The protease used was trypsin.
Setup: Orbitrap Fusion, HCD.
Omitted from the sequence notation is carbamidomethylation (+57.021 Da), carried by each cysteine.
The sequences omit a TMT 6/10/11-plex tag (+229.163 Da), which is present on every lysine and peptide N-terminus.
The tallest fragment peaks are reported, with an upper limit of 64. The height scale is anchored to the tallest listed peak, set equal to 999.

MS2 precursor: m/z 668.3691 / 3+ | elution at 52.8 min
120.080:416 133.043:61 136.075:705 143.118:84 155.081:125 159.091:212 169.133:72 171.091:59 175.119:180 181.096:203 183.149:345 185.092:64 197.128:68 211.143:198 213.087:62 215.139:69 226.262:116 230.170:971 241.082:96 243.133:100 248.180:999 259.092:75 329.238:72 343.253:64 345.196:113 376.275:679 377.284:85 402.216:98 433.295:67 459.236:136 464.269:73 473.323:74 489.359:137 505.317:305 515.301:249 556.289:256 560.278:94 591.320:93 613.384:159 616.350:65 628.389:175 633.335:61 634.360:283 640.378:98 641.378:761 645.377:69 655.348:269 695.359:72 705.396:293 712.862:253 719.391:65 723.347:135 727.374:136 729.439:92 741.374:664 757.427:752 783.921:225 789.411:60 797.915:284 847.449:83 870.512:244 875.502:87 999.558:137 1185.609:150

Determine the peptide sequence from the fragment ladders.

Precursor: m/z 668.3691; charge: 3+; neutral mass: 2002.085 Da.

The y series is read from the C-terminus and starts from water plus a proton (19.018):
y1 376.275: +357.257 = K(+229.16)
y2 505.317: +129.042 = E
y3 634.360: +129.043 = E
y4 705.396: +71.036 = A
y6 875.502: +170.106 = maybe A + V, or G + L/I; order not shown
Remainder from the last y ion to MH+: 1127.59 = residues left unassigned

We read the b series from the N-terminus, starting from a proton (1.007):
b1 329.238: +328.231 = V with the terminal +229.16
b? 515.301: +186.063 = maybe W, or A + D, or E + G; order not shown
b? 628.389: +113.088 = L/I
b? 757.427: +129.038 = E
b? 870.512: +113.085 = L/I
b? 999.558: +129.046 = E
b? 1185.609: +186.051 = maybe A + D, or E + G; order not shown

Joining the ladders at b 999.558 and y 875.502: 129.04 = E
Joining the ladders at b 1185.609 and y 875.502: 57.01 = G
Joining the ladders at b 1185.609 and y 705.396: 113.10 = L/I

Putting the steps together: V<186.063>LELEEGLAEEK. This is not a full sequence. L is written for L/I.

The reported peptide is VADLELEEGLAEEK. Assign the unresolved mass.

AD weighs 186.064, for the gap of 186.063.
Its calculated mass is 2002.088 Da, and the precursor gives 2002.085.

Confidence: 99%
Peak identities:
whole tag: 230.170
b1: 329.238
y1: 376.275
y2: 505.317
b3: 515.301
y3-H2O: 616.350
b4: 628.389
y3: 634.360
y4: 705.396
b5: 757.427
b6: 870.512
y6: 875.502
b7: 999.558
b9: 1185.609